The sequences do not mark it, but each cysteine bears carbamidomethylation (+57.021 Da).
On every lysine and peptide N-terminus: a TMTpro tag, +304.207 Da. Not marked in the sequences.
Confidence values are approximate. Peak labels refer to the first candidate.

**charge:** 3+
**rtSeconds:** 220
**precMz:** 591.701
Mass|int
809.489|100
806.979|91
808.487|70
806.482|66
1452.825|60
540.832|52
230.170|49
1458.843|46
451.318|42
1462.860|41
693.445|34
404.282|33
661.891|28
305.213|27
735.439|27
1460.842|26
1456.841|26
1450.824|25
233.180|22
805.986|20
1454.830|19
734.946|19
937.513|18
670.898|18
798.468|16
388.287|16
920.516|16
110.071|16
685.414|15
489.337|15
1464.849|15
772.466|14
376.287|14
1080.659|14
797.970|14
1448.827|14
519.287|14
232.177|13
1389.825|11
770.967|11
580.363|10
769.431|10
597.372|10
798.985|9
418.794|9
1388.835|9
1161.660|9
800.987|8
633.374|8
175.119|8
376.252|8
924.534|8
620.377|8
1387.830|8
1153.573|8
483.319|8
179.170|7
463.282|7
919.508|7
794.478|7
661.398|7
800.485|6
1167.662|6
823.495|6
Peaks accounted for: 451.318 y1 | 580.363 y2 | 693.445 y3 | 808.487 y4 | 937.513 y5 | 685.414 y6++ | 404.282 b1 | 418.794 b2++ | 483.319 b3++ | 1080.659 b4 | 540.832 b4++ | 597.372 b5++ | 661.891 b6++ | 919.508 y5-H2O | 376.287 a1 | 305.213 cleaved tag
Putative IDs:
1. VKEDLEK (99%)
Elemental formula: C61[13C]21H140N12[15N]6O23 | Matched intensity: 28% | Neutral mass: 1772.081 Da | Residues whose order the peaks leave open: none

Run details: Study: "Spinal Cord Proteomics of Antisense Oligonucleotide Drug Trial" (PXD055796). Organism: Homo sapiens. Sample conditions: run type: fraction series; material: spinal cord tissue; extract: high-pH reversed-phase peptide fraction; fraction: 86. The protein sample was treated with trypsin for digestion. Run on Orbitrap Astral, fragmented with HCD.